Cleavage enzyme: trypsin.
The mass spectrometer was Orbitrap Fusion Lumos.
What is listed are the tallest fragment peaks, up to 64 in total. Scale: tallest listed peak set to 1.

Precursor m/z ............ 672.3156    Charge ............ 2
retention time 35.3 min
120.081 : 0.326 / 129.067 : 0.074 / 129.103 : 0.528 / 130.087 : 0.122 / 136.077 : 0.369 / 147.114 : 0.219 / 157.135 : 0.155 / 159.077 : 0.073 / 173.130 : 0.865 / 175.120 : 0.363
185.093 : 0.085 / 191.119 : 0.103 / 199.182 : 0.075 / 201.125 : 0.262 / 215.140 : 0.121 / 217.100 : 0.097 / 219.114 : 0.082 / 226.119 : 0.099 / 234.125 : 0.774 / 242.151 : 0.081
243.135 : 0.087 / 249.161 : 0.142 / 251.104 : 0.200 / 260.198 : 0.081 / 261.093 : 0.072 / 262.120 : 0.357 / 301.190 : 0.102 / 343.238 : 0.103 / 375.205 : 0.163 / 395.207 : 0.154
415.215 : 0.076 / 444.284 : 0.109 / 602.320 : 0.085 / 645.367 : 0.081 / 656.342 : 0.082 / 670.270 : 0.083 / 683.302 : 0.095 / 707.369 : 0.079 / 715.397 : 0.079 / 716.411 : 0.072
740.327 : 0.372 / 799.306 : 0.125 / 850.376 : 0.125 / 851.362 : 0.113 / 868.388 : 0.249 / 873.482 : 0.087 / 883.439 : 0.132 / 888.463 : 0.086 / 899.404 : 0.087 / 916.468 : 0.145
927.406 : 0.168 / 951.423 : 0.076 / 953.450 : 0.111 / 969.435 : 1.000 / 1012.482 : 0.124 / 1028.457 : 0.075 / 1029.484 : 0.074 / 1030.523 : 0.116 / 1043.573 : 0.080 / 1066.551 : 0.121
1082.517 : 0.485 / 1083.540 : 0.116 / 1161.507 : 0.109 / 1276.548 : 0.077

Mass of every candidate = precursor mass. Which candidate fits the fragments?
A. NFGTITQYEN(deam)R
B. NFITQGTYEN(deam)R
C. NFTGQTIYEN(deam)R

Answer: B (NFITQGTYEN(deam)R).

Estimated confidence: very high, 98%
Annotated peaks:
120.08 → F immonium
136.08 → Y immonium
159.08 → int. GT
175.12 → y1
215.14 → int. IT
234.13 → a2
262.12 → b2
375.21 → b3
683.30 → y5
740.33 → y6
850.38 → y7-H2O
851.36 → y7-NH3
868.39 → y7
951.42 → y8-H2O
969.44 → y8
1082.52 → y9